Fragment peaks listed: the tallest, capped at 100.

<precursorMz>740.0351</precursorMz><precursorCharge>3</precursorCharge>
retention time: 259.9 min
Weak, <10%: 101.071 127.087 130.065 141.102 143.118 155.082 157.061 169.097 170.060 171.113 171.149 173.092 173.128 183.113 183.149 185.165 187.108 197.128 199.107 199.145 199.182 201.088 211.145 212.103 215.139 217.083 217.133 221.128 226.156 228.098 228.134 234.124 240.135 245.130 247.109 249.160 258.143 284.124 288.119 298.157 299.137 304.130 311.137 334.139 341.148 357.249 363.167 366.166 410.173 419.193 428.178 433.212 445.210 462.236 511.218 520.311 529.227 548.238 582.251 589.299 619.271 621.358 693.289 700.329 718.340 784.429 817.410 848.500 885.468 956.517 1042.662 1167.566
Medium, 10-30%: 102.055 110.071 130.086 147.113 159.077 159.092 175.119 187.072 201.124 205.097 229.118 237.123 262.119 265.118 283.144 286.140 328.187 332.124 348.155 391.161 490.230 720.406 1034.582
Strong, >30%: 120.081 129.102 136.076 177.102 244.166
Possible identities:
#1 GFGEVVEVASSAEATYTYIPK (confidence 99%)
Mods: none; Chemical formula: C101H152N22O34; Monoisotopic mass: 2217.0841 Da; Precursor error: -0.3 ppm; Order taken from the database: G1-F2, A9-E13
Interpreted peaks: 102.055 = immonium E, 120.081 = immonium F, 129.102 = y1-H2O, 130.086 = y1-NH3, 136.076 = immonium Y, 143.118 = internal VA-CO, 147.113 = y1, 155.082 = internal AT-H2O, 159.077 = internal AS, 171.113 = internal VA, 171.149 = internal VV-CO, 173.092 = internal AT, 177.102 = a2, 183.149 = internal IP-CO, 187.072 = internal GE, 199.145 = internal VV, 201.088 = internal AE, 201.124 = internal EV-CO, 205.097 = b2, 211.145 = internal IP, 226.156 = y2-H2O, 229.118 = internal EV, 234.124 = a3, 237.123 = internal TY-CO, 240.135 = internal VAS-H2O, 244.166 = y2, 247.109 = internal TY-H2O, 258.143 = internal VAS, 262.119 = b3, 265.118 = internal TY, 286.140 = internal GEV, 288.119 = internal SAE, 328.187 = internal EVV, 334.139 = internal FGE, 348.155 = internal TYT-H2O, 357.249 = y3, 363.167 = a4, 366.166 = internal TYT, 391.161 = b4, 462.236 = a5, 490.230 = b5, 520.311 = y4, 529.227 = internal TYTY, 589.299 = b6, 621.358 = y5, 700.329 = b7-H2O, 718.340 = b7, 784.429 = y6, 817.410 = b8, 885.468 = y7, 956.517 = y8

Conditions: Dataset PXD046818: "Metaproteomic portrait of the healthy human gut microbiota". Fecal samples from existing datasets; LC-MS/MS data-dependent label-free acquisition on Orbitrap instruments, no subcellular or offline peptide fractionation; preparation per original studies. Recorded for this sample: organism: human gut metagenome; material: feces; clinical group: healthy. Proteins were digested with trypsin. Mass spectrometer orbitrap, fragmentation HCD.